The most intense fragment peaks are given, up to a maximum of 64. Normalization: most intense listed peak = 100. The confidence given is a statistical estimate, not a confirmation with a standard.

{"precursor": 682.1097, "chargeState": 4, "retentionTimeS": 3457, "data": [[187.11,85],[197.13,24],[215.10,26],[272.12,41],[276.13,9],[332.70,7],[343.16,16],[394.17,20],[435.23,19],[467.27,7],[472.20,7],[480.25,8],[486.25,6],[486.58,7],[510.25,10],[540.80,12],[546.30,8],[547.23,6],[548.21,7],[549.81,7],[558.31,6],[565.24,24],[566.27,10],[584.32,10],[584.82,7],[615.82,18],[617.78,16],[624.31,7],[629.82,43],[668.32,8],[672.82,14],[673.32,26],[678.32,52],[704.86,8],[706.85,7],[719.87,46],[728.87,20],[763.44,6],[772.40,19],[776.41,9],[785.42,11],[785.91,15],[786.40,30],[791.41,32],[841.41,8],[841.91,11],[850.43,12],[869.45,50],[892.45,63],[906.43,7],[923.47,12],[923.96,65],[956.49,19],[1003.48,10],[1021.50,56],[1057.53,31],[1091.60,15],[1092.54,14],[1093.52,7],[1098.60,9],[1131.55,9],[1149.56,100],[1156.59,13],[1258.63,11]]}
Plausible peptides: {"RLLSHGVTSFC(cam)PTLVTSPPEVYHK": "high"}
Molecular formula: C123H193N33O35S
Mass error: +1.4 ppm
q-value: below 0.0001
Observed mass: 2724.410 Da
Order not fixed by the main ion series: R1-G6, V7-F10, P12-T13, P19-E20, V21-K24
Assignments:
b6(2+)	332.70
y7(2+)	435.23
b9-H2O(2+)	467.27
b13(3+)	486.25
b13(3+) isotope	486.58
b10-H2O(2+)	540.80
y4	546.30
b10(2+)	549.81
b11(2+)	629.82
b13-H2O(2+)	719.87
b13(2+)	728.87
y6	772.40
b14-H2O(2+)	776.41
b14(2+)	785.42
y7	869.45
y8	956.49
y9	1057.53
b10	1098.60
y10	1156.59
b11	1258.63

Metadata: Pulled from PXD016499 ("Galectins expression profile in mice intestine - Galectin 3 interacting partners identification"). The sample is from Mus musculus. Experimental condition: strain: C57BL/6; material: jejunum enterocytes. Proteolysis: trypsin. Fragmented by HCD.